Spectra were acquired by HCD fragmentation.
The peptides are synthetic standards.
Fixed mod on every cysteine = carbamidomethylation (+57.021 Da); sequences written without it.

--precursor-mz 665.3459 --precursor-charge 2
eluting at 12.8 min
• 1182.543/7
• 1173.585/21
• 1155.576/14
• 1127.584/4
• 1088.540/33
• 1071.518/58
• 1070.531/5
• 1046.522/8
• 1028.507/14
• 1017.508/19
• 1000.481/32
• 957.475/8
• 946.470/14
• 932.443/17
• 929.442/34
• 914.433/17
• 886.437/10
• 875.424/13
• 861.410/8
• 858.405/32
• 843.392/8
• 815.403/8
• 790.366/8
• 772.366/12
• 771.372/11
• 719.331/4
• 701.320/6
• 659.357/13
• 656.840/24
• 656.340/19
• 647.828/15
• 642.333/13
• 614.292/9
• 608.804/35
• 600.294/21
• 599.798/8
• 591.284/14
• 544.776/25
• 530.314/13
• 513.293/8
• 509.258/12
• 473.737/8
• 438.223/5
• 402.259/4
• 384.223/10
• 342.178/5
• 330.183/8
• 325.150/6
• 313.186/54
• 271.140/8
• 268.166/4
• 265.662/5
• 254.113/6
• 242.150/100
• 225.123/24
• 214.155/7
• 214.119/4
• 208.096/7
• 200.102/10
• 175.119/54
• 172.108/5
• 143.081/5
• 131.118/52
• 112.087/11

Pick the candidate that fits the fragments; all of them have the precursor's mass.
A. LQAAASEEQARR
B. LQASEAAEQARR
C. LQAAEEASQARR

Candidate A, LQAAASEEQARR.

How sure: almost certain
Fragment assignments: 112.087: immonium R-NH3, 143.081: int(AA), 172.108: int(QA-CO), 175.119: y1, 200.102: int(QA), 214.119: int(AAA), 214.155: a2, 225.123: b2-NH3, 242.150: b2, 271.140: int(QAA), 313.186: b3, 342.178: int(QAAA), 384.223: b4, 402.259: y3, 438.223: y7 2+, 473.737: y8 2+, 509.258: y9 2+, 513.293: y4-NH3, 530.314: y4, 544.776: y10 2+, 599.798: y11-H2O 2+, 600.294: y11-NH3 2+, 608.804: y11 2+, 642.333: y5-NH3, 656.340: precursor-H2O 2+, 656.840: precursor-NH3 2+, 659.357: y5, 771.372: y6-NH3, 858.405: y7-NH3, 875.424: y7, 929.442: y8-NH3, 946.470: y8, 1000.481: y9-NH3, 1017.508: y9, 1070.531: y10-H2O, 1071.518: y10-NH3, 1088.540: y10, 1127.584: a11, 1155.576: b11